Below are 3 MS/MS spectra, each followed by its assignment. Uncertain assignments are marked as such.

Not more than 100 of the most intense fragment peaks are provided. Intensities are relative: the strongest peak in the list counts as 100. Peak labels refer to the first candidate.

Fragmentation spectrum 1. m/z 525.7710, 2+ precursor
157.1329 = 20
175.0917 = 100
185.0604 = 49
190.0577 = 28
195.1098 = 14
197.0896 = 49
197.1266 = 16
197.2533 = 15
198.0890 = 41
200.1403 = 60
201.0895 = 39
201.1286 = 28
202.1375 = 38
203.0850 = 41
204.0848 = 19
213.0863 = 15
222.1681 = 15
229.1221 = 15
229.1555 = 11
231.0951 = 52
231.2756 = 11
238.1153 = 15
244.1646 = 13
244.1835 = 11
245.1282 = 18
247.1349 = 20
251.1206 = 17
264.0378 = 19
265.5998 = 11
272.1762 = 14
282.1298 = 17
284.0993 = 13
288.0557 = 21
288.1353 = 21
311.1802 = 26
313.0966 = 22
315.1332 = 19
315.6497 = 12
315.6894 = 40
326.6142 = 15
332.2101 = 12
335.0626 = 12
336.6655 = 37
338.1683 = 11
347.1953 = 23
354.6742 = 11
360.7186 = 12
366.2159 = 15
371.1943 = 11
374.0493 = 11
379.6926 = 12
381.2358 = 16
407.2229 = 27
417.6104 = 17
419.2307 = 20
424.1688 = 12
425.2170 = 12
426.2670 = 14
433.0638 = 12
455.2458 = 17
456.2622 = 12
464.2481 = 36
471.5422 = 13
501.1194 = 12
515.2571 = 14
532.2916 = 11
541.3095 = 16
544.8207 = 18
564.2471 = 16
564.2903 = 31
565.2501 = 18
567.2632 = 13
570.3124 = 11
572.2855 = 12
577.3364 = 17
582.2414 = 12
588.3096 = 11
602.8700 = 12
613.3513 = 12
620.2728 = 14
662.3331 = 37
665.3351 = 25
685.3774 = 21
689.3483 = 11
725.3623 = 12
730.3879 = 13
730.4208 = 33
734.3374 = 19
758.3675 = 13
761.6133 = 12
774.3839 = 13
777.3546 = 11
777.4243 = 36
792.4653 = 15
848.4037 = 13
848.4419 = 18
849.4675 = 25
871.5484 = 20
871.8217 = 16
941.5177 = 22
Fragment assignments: 407.2229 (y3), 464.2481 (y4), 577.3364 (y5), 777.4243 (y7), 848.4419 (y8), 203.0850 (b2), 689.3483 (y6-NH3), 175.0917 (a2)
Assignment: AMAAELGPYK
Probability correct: 0.90
Chemical formula: C47H75N11O14S | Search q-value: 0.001

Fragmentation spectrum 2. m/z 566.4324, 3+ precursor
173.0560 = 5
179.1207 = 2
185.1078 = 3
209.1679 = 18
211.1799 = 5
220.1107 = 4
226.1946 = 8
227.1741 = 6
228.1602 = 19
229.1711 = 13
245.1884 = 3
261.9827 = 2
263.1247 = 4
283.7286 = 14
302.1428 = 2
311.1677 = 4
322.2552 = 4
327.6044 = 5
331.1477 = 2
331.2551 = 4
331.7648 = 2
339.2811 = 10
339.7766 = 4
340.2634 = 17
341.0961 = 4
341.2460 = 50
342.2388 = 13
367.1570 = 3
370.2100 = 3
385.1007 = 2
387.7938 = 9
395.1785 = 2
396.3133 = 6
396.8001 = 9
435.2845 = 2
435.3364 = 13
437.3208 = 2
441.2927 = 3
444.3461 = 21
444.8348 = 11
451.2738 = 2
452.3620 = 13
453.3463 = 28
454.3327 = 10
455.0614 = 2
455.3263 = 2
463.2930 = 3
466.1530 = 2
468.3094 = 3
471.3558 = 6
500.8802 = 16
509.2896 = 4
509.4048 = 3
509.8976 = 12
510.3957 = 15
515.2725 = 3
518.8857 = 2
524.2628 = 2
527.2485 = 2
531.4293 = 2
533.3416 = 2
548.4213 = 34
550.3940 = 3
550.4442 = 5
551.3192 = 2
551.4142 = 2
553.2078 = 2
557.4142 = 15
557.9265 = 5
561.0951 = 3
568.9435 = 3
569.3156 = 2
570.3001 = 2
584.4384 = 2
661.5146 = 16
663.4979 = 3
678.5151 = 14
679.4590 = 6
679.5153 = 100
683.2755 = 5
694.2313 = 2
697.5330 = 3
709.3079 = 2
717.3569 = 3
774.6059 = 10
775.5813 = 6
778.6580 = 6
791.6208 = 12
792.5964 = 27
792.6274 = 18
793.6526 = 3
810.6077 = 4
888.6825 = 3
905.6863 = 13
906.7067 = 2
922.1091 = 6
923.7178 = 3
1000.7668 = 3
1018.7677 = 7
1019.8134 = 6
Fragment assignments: -
Assignment: no confident match

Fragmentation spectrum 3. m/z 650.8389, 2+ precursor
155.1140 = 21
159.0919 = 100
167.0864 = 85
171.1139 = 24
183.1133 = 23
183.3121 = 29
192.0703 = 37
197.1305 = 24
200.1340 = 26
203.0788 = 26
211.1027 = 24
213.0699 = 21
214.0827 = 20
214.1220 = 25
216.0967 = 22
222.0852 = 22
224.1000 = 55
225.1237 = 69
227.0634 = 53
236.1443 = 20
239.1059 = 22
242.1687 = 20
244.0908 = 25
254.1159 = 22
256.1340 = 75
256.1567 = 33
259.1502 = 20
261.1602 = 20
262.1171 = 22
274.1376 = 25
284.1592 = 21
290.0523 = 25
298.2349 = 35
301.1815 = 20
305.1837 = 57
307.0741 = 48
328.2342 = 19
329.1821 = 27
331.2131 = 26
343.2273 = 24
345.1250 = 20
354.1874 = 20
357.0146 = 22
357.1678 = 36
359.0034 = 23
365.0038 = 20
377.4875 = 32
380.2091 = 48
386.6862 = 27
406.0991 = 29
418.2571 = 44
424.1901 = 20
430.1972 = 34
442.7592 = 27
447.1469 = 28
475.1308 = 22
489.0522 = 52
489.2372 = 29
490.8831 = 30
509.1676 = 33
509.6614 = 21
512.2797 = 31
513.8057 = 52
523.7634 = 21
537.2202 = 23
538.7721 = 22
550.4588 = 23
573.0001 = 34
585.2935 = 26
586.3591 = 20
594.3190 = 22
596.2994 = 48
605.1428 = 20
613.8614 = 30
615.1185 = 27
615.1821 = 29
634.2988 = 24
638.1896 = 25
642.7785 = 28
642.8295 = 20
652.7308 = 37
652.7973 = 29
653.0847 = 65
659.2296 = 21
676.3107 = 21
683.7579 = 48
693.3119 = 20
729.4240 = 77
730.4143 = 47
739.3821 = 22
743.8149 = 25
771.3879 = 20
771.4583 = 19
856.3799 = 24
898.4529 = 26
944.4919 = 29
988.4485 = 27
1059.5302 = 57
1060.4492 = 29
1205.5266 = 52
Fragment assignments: 305.1837 (y3), 418.2571 (y4), 729.4240 (y7), 944.4919 (y9), 1059.5302 (y10), 594.3190 (y11²⁺), 357.1678 (b3), 585.2935 (y11-H2O²⁺), 225.1237 (b2-NH3), 329.1821 (a3)
Assignment: LQDQSPDVLSAK
Probability correct: 0.85
Chemical formula: C55H93N15O21 | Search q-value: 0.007

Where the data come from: Protease: trypsin.